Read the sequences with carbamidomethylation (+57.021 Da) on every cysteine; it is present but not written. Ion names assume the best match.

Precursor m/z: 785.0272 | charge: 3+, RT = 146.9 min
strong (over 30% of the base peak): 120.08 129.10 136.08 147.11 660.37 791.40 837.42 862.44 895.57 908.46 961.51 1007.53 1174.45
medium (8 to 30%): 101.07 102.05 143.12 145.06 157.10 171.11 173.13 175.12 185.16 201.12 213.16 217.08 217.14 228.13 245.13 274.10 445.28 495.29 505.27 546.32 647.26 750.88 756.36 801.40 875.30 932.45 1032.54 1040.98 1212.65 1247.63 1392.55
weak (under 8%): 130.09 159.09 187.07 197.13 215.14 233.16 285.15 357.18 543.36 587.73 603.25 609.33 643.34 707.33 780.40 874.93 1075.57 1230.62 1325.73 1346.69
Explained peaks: immonium Q at 101.07, immonium E at 102.05, immonium F at 120.08, y(1)-H2O at 129.10, y(1)-NH3 at 130.09, internal AV-CO at 143.12, b(2) at 145.06, y(1) at 147.11, internal AV at 171.11, internal GE at 187.07, internal ES at 217.08, b(3) at 274.10, y(4) at 445.28, y(5) at 546.32, y(6)-NH3 at 643.34, y(6) at 660.37, y(14) 2+ at 750.88, y(7) at 791.40, y(8) at 862.44, y(16) 2+ at 874.93, y(17) 2+ at 932.45, y(9) at 961.51, y(10) at 1032.54, b(11) at 1174.45, b(13) at 1392.55
Peptide: SGESEDTFIADFAVAMNTGQIK and a sodium ion in place of a proton (+21.982 Da), position not fixed by the fragments
P(correct): 0.90
Precursor neutral mass: 2352.060 Da

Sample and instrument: The sample: organism: microbial mat metagenome (Epsilon- and Gammaproteobacteria); material: filamentous microbial biofilm; setting: shallow-water marine gas vent, about 3 m depth; extract: total protein, Laemmli buffer and urea, in-gel trypsin digest; method: label-free nanoLC-MS/MS, C18, Q Exactive HF, data-dependent acquisition. Enzyme used for proteolysis: trypsin.